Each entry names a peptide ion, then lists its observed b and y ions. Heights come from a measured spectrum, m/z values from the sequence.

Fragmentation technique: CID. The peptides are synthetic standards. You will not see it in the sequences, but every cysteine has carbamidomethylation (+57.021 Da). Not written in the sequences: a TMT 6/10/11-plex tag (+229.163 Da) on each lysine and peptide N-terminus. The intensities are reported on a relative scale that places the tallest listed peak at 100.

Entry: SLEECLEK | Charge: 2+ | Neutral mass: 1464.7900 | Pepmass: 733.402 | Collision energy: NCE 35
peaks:
(317.2022, 33) = b1
(376.2757, 99) = y1
(430.2863, 35) = b2
(505.3183, 49) = y2
(559.3289, 100) = b3
(575.3048, 1) = y7^2
(618.4024, 33) = y3
(688.3715, 94) = b4
(778.4330, 69) = y4
(848.4022, 34) = b5
(907.4756, 86) = y5
(961.4862, 35) = b6
(1036.5182, 49) = y6
(1090.5288, 83) = b7
(1149.6023, 42) = y7
//

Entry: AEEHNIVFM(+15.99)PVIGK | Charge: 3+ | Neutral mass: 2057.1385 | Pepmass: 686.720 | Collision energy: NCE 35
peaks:
(348.6794, 3) = b4^2
(371.7549, 9) = y5^2
(376.2757, 5) = y1
(405.7008, 27) = b5^2
(430.2499, 2) = b2
(433.2972, 40) = y2
(445.2726, 9) = y6^2
(462.2429, 36) = b6^2
(511.7770, 32) = b7^2
(518.8068, 5) = y7^2
(546.3813, 34) = y3
(559.2925, 2) = b3
(568.3410, 1) = y8^2
(585.3113, 40) = b8^2
(645.4497, 6) = y4
(658.8290, 96) = b9^2
(696.3514, 3) = b4
(707.3553, 3) = b10^2
(742.5024, 100) = y5
(756.8895, 37) = b11^2
(810.3943, 3) = b5
(813.4316, 31) = b12^2
(814.9552, 8) = y12^2
(841.9423, 4) = b13^2
(889.5378, 13) = y6
(923.4784, 8) = b6
(1022.5468, 14) = b7
(1036.6062, 14) = y7
(1135.6747, 6) = y8
(1169.6152, 6) = b8
(1316.6506, 6) = b9
//

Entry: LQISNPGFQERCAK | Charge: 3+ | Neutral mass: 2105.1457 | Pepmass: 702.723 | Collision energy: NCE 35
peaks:
(343.2543, 28) = b1
(376.2757, 17) = y1
(382.2260, 26) = y4^2
(447.3128, 17) = y2
(471.3128, 37) = b2
(510.7765, 2) = y6^2
(584.3969, 24) = b3
(607.3435, 30) = y3
(612.8215, 4) = y8^2
(661.3478, 50) = y9^2
(671.4290, 22) = b4
(718.3693, 13) = y10^2
(750.4120, 13) = b11^2
(761.8853, 59) = y11^2
(763.4446, 20) = y4
(785.4719, 57) = b5
(818.4274, 52) = y12^2
(830.4274, 7) = b12^2
(865.9459, 9) = b13^2
(882.5247, 100) = b6
(939.5461, 61) = b7
(1020.5458, 2) = y6
(1086.6145, 9) = b8
(1167.6141, 4) = y7
(1214.6731, 2) = b9
(1321.6885, 9) = y9
(1343.7157, 7) = b10
//